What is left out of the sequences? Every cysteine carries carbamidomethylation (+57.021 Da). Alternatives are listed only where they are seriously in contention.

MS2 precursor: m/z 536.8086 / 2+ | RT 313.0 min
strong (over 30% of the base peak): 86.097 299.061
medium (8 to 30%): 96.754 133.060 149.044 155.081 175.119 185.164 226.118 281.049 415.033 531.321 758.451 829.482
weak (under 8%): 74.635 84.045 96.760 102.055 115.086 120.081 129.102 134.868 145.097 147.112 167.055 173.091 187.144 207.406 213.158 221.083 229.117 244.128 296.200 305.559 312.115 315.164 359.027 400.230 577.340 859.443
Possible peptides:
- ATAAGGLGSIVR: strong, 90%
Modified residues: none; Elemental formula: C45H81N15O15; Theoretical neutral mass: 1071.6037 Da; Explained intensity: 52%; Bonds covered: 5 of 11; Source protein: Actin-related protein 2/3 complex subunit 5 (TRIADDRAFT_53486, B3RPC6); Location: 125-136
Ion assignments:
175.119,y1+ +R
531.321,y5+
758.451,y8+ +GGL
829.482,y9+ +A
173.091,b2+ +AT
244.128,b3+ +A
315.164,b4+ +A
155.081,b2-H2O+
226.118,b3-H2O+
145.097,a2+
185.164,IV-CO internal
213.158,IV internal
86.097,Imm-L/I

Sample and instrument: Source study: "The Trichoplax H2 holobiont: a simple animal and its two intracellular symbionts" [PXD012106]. Organism: Trichoplax sp. H2. The sample: material: whole animals. Digestion protease: trypsin. These are HCD spectra acquired on Q Exactive.